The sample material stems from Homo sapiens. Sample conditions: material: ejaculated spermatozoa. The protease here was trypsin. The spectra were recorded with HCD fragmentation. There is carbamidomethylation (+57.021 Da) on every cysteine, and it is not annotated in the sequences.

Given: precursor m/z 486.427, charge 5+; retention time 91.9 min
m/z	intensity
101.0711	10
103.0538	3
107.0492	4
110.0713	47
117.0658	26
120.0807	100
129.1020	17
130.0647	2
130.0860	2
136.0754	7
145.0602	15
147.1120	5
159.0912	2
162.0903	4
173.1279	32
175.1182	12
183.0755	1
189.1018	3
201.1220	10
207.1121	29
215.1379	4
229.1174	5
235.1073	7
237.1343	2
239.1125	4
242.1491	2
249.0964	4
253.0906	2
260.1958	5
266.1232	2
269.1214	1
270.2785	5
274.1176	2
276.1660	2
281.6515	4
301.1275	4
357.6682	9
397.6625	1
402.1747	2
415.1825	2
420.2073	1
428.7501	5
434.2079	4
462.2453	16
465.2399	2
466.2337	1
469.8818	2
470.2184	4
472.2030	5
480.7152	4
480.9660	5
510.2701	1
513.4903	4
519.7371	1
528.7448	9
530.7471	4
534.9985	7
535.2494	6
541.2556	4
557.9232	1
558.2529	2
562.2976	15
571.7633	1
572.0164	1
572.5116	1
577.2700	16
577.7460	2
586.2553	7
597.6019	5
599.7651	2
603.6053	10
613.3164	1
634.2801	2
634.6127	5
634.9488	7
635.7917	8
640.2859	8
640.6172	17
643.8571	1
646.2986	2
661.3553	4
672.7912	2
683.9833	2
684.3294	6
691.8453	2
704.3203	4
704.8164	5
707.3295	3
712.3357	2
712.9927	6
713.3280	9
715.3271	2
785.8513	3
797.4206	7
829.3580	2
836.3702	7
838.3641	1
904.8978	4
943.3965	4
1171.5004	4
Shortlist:
- GSFSIQHTYHVDINDHDWTR | confident, 99%
Elemental formula: C107H150N32O34 | Matched intensity: 69% | Protein: Semenogelin-2 (SEMG2, Q02383) | Location: 61-80
Assignments: 120.0807 immonium F, 110.0713 immonium H, 173.1279 SI-28 internal, 207.1121 SF-28 internal, 117.0658 a2, 462.2453 y3, 577.2700 y4, 145.0602 b2, 175.1182 y1, 201.1220 SI internal, 603.6053 y14(3+), 101.0711 immonium Q, 713.3280 y17(3+) 13C, 357.6682 y5(2+), 528.7448 y8(2+), 635.7917 y10(2+), 586.2553 y9(2+), 136.0754 immonium Y, 235.1073 SF internal, 836.3702 y13(2+), 712.9927 y17(3+), 704.8164 y11(2+) 13C, 472.2030 y7(2+), 229.1174 DI internal, 704.3203 y11(2+), 904.8978 y14(2+), 1171.5004 y9, 301.1275 YH internal, 239.1125 HT internal, 943.3965 y7, 785.8513 y12(2+), 237.1343 HV internal, 276.1660 y2, 274.1176 b3-18, 415.1825 y6(2+), 253.0906 DH internal, 558.2529 y13(3+) 13C, 646.2986 y15(3+), 577.7460 y9-17(2+), 829.3580 y6, 402.1747 HTY internal, 469.8818 y11(3+), 266.1232 QH internal, 683.9833 y16(3+), 242.1491 IQ internal, 465.2399 HVDI internal, 159.0912 immonium W, 557.9232 y13(3+), 519.7371 y8-18(2+)